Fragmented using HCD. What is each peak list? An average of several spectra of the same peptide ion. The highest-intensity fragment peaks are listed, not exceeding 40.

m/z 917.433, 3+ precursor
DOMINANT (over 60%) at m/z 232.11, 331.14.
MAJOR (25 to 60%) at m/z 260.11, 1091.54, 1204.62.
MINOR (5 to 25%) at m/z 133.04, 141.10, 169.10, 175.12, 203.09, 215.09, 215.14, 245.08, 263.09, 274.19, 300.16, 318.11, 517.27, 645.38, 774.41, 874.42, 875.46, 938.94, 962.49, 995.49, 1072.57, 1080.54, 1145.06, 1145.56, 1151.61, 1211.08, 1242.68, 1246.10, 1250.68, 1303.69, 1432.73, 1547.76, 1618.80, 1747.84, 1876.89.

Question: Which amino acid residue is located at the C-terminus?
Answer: Arginine, symbol R.

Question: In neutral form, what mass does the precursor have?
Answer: Computed: 2749.277 Da. Method: (m/z − 1.00728) × 3.

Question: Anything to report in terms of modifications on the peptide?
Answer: Yes, the peptide bears carbamidomethylation on C1.

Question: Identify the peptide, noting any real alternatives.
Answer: C[Carbamidomethyl]VAMEGLIEEADEVIESTEKNEVR - almost certain

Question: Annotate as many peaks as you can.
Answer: y1+ (175.12), y2+ (274.19), y4+ (517.27), y6+ (774.41), y7+ (875.46), y8+ (962.49), y9+ (1091.54), y10+ (1204.62), y11+ (1303.69), y12+ (1432.73), y13+ (1547.76), y14+ (1618.80), y15+ (1747.84), y16+ (1876.89), y16++ (938.94), y17++ (995.49), y19++ (1080.54), y20++ (1145.06), y22++ (1246.10), b2+ (260.11), b3+ (331.14), b8+ (874.42), a1+ (133.04), a2+ (232.11), AM internal (203.09), DE internal (245.08), EGL internal (300.16), MEG internal (318.11), y20++ 13C (1145.56)